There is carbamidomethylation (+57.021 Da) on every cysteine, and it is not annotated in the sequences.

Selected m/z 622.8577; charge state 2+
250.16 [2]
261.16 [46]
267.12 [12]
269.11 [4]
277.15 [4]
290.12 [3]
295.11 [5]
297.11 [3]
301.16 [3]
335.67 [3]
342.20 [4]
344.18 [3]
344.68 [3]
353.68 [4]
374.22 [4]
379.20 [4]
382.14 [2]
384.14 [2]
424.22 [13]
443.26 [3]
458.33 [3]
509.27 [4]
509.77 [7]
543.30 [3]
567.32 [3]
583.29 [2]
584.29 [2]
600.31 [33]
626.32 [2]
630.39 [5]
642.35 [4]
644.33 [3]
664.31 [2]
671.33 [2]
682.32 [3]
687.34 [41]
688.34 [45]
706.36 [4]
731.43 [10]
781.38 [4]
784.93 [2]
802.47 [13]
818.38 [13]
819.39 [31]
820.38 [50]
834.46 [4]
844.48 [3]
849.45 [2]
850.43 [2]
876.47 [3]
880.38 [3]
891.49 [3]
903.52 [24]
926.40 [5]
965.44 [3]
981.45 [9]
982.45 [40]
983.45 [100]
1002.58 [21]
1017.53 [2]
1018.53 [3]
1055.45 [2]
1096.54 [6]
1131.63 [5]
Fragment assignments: 458.33 = y4 | 630.39 = y6 | 731.43 = y7 | 802.47 = y8 | 903.52 = y9 | 1002.58 = y10 | 1131.63 = y11 | 342.20 = b3 | 443.26 = b4
Top hit: IEVTATGDVVIK, 0.90
PTMs: none; Chemical formula: C55H97N13O19; Theoretical neutral mass: 1243.7024 Da; Precursor error: -1.2 ppm; Matched intensity: 13%; Taxon: Myxococcus xanthus; Observed mass: 1243.701 Da; Residues whose order the peaks leave open: G7-D8, V9-K12
Probably mixed in: FLYMSPEQAR (2+, m/z 621.30): 261.16 = b2 | 374.22 = y3 | 424.22 = b3 | 600.31 = y5 | 687.34 = y6 | 818.38 = y7 | 981.45 = y8

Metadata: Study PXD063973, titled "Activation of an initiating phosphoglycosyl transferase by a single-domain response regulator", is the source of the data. Sampled organism(s): Myxococcus xanthus DK 1622. Conditions of this sample: strain: DK1622 background; material: cells. The sample was digested using trypsin. Instrument: Orbitrap Exploris 480 (fragmentation by HCD).